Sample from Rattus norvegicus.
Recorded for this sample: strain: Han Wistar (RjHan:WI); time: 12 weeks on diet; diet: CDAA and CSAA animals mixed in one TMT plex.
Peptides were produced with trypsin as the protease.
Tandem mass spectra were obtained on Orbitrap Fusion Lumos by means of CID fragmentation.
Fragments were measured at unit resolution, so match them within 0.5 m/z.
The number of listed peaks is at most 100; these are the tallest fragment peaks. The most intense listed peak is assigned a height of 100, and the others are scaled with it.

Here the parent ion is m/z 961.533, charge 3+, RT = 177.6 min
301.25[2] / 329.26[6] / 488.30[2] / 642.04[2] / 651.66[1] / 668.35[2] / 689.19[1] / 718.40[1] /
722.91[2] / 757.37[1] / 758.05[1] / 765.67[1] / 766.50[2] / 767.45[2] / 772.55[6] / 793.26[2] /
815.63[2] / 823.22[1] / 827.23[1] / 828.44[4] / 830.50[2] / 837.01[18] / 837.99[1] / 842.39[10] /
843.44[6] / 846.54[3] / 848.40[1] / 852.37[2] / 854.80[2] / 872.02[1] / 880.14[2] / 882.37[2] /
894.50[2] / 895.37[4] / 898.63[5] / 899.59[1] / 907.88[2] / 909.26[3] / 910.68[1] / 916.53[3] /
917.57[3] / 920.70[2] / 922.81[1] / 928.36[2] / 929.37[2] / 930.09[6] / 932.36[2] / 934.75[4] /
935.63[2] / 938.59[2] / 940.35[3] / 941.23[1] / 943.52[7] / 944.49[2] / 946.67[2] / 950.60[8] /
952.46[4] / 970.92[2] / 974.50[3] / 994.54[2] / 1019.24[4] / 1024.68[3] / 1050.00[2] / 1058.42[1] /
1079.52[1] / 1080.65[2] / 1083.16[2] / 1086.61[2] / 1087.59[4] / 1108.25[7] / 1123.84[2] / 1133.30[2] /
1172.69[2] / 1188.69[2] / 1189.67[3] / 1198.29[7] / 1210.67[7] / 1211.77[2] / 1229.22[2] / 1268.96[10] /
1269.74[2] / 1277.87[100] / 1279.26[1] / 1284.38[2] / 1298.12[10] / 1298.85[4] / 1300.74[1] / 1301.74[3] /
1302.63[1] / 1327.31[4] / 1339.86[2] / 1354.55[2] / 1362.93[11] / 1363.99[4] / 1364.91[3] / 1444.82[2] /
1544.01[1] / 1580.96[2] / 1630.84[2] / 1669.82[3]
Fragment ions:
301.25,a1+
329.26,b1+
668.35,b4+
772.55,y11++
837.01,y12++
846.54,y7+
894.50,y13++
895.37,b6+
898.63,b12++
930.09,y14++
974.50,y8+
994.54,y15++
1019.24,b14++
1024.68,b7+
1087.59,y9+
1108.25,y17++
1198.29,b17++
1210.67,b9+
1211.77,b9+ 13C
1268.96,y20-H2O++
1277.87,y20++
1298.12,b19++
1339.86,b10+
Putative peptide: (tmt)-VPLEVQEADEVK(tmt)LQQTEAELR
How sure: 0.99
Elemental formula: C120[13C]8H214N30[15N]2O42
Calculated mass: 2881.5802 Da
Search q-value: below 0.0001
Neutral mass: 2881.577 Da
Residues whose order the peaks leave open: P2-E4, V5-Q6, V11-K12, Q15-E17, A18-E19, L20-R21